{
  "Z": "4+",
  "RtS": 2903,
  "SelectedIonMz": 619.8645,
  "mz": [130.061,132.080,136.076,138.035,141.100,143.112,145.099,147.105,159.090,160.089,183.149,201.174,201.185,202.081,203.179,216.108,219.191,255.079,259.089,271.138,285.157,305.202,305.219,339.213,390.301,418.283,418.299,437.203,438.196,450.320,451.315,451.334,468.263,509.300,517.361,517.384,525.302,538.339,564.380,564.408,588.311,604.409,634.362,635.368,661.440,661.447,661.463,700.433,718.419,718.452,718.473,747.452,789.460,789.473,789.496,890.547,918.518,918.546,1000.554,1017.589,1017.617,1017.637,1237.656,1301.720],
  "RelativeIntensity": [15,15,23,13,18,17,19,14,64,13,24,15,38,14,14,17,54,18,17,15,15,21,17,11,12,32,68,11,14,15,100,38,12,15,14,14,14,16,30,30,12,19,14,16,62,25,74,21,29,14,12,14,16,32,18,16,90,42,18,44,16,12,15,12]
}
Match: [iTRAQ8plex]-IVSNAEVIGNVATGWPIK[iTRAQ8plex]
Match confidence: 0.99
Backbone bonds with an ion: 11 of 17
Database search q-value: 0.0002
Residues whose order the peaks leave open: I8-N10, V11-W15
What each peak is:
imm. W	159.090
int GNV	271.138
int IGN	285.157
a1	390.301
b1	418.299
y1	451.315
b2	517.361
y2	564.408
b3	604.409
y3	661.463
b4-H2O	700.433
b4	718.452
b5	789.473
b6	918.518
b7-NH3	1000.554
b7	1017.589
b10	1301.720

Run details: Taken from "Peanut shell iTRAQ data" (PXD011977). Material from Arachis hypogaea was analysed. Sample details: run type: fraction series; material: shell; extract: high-pH reversed-phase peptide fraction; itraq channels: mixed treatment conditions. Proteolysis: trypsin. Which instrument? TripleTOF 5600.